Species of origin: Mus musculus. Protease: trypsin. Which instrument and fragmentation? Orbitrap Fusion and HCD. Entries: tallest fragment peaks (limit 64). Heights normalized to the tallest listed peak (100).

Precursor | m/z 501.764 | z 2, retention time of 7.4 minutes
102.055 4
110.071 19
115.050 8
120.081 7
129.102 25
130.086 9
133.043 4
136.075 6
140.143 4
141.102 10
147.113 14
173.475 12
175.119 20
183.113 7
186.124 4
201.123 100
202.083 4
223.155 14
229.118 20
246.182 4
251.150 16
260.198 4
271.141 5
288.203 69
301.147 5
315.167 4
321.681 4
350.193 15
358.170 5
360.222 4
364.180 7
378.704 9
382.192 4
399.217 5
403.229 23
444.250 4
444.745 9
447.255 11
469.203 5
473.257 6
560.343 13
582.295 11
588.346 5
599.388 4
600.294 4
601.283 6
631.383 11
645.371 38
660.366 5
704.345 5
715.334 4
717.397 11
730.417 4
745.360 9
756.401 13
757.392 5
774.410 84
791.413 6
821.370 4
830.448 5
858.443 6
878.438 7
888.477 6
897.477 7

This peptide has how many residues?
Number of residues: 7.

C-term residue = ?
Residue: arginine (R).

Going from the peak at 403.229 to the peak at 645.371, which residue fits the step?
The step is 242.142; lysine (K) with a diglycine remnant of ubiquitin has residue mass 242.138 and matches it.

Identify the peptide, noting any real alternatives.
DLEK[+114.0429]DIR (0.99)

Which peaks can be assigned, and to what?
175.119: y1
288.203: y2
403.229: y3
645.371: y4
774.410: y5
444.250: y6^2+
229.118: b2
600.294: b4
358.170: b5^2+
756.401: y5-18
378.704: y5-18^2+
201.123: a2
102.055: imm. E

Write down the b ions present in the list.
b2, b4 and b5.

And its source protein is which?
Annexin A7 (Anxa7, Q07076), residues 281 to 287.

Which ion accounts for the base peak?
For m/z 201.123, the assignment is a2: the first 2 residues (DL), charge 1+, minus CO.